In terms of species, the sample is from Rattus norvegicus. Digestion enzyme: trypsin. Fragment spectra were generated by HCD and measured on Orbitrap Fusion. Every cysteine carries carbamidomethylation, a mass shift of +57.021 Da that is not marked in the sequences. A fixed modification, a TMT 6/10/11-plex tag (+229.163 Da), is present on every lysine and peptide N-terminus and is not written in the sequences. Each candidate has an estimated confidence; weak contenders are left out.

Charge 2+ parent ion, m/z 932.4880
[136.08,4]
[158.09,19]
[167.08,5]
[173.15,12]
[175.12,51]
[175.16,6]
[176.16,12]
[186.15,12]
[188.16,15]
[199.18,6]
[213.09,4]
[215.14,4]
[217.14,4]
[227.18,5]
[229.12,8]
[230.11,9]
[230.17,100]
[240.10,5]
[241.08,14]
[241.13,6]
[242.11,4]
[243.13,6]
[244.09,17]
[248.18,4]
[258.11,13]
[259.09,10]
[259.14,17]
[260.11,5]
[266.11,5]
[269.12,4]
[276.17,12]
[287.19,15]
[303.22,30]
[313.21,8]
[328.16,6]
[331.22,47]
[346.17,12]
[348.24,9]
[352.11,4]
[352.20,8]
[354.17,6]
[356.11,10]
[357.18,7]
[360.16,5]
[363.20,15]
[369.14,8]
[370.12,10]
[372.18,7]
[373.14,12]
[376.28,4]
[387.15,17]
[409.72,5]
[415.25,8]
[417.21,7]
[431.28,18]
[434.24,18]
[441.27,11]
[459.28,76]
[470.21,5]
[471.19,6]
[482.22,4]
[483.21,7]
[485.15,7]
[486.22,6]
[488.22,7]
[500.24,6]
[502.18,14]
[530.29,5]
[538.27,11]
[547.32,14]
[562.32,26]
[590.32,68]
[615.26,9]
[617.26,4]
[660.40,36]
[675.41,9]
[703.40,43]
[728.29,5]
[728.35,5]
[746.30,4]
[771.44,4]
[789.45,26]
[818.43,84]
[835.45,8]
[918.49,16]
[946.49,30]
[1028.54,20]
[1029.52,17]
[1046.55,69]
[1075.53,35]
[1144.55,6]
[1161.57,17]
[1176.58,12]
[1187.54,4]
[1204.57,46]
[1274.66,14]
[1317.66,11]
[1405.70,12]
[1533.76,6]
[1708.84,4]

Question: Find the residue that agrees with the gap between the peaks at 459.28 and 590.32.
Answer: Gap of 131.04 observed, consistent with residue mass 131.04 for methionine (M).

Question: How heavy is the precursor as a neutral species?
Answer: It comes to 1862.961 Da, via (m/z − 1.00728) × 2.

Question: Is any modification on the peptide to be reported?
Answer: No modifications to list.

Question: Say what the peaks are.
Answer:
158.09: y1-NH3
175.12: y1
199.18: internal LL-CO
215.14: internal EL-CO
227.18: internal LL
229.12: internal LD
230.11: internal QE-CO
230.17: tag ion
240.10: internal QE-H2O
241.08: internal EE-H2O
243.13: internal EL
244.09: internal DQ
258.11: internal QE
259.09: internal EE
259.14: y2-NH3
260.11: internal QM
276.17: y2
303.22: a1
331.22: b1
346.17: y3-NH3
354.17: internal EEL-H2O
357.18: internal LDQ
360.16: internal MLD
363.20: y3
369.14: internal QEE-H2O
372.18: internal EEL
373.14: internal DQE
387.15: internal QEE
417.21: y4-NH3
431.28: a2
434.24: y4
441.27: b2-H2O
459.28: b2
486.22: internal LDQE
488.22: internal QMLD
500.24: internal QEEL
502.18: internal DQEE
530.29: y5-NH3
547.32: y5
562.32: a3
590.32: b3
660.40: y6
675.41: a4
703.40: b4
771.44: y7-H2O
789.45: y7
818.43: b5
918.49: y8
946.49: b6
1028.54: y9-H2O
1029.52: y9-NH3
1046.55: y9
1075.53: b7
1144.55: y10-NH3
1161.57: y10
1176.58: a8
1187.54: b8-NH3
1204.57: b8
1274.66: y11
1317.66: b9
1405.70: y12
1533.76: y13

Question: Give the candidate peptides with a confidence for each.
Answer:
1. TQMLDQEELLASTR (99%)

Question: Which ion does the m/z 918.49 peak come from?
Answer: m/z 918.49: y8, the last 8 residues (EELLASTR), charge 1+.

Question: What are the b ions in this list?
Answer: b1, b2, b3, b4, b5, b6, b7, b8 and b9.